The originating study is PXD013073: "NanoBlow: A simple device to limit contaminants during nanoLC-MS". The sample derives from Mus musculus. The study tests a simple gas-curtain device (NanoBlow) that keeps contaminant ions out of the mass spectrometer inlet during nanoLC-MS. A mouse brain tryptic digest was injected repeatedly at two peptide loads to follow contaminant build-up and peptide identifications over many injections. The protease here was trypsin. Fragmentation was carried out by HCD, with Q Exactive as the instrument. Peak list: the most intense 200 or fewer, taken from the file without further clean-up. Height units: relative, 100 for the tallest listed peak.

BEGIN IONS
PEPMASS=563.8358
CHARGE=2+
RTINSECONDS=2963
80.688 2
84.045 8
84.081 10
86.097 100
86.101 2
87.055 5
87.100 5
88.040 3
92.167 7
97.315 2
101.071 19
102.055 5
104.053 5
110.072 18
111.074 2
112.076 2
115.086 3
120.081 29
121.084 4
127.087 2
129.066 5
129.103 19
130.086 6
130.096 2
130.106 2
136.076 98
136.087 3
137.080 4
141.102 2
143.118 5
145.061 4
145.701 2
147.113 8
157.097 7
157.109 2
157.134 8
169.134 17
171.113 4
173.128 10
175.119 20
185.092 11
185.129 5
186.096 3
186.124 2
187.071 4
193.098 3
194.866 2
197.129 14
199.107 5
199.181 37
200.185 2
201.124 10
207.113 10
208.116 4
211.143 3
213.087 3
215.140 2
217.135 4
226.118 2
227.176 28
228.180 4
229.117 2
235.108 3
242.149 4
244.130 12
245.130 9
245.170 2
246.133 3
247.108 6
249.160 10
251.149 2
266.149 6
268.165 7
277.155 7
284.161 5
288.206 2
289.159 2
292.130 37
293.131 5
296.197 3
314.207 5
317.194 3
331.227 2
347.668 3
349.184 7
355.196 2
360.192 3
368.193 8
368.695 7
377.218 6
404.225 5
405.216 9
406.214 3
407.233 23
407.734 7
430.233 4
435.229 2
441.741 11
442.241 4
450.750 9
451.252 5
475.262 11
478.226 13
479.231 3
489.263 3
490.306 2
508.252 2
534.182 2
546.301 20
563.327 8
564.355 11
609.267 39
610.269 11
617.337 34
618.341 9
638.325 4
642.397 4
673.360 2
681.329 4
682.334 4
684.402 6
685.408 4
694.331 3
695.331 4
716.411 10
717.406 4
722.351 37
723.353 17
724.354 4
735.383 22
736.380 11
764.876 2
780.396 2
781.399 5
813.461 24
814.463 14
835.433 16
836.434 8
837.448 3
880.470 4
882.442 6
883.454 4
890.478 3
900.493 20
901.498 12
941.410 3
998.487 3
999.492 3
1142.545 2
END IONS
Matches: {"LLSPVAAASAAR": 0.99}
Matched intensity: 34% | Bond coverage: 9 of 11 | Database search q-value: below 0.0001 | Species: Mus musculus | Measured neutral mass: 1125.657 Da | Order not fixed by the main ion series: none
Annotation:
imm L/I 86.10
imm L/I M+1 87.10
y(1)-H2O 157.11
y(1) 175.12
a(2) 199.18
a(2) M+1 200.19
b(2) 227.18
b(2) M+1 228.18
internal-VAA 242.15
internal-SPV-H2O 266.15
internal-PVA 268.17
internal-SPV 284.16
b(3)-H2O 296.20
b(3) 314.21
y(3) 317.19
internal-SPVA 355.20
y(4) 404.23
y(9)^2 407.23
y(9)^2 M+1 407.73
y(10)-H2O^2 441.74
y(10)-H2O^2 M+1 442.24
y(10)^2 450.75
y(10)^2 M+1 451.25
y(5) 475.26
y(6) 546.30
y(7) 617.34
y(7) M+1 618.34
y(8) 716.41
y(9) 813.46
y(9) M+1 814.46
y(10) 900.49
y(10) M+1 901.50
Likely interfering peptide: GAYLLMESSR (2+), giving b(2) 129.07, b(3) 292.13, y(3) 349.18, b(4) 405.22, y(4) 478.23, y(5) 609.27, y(6) 722.35, y(7) 835.43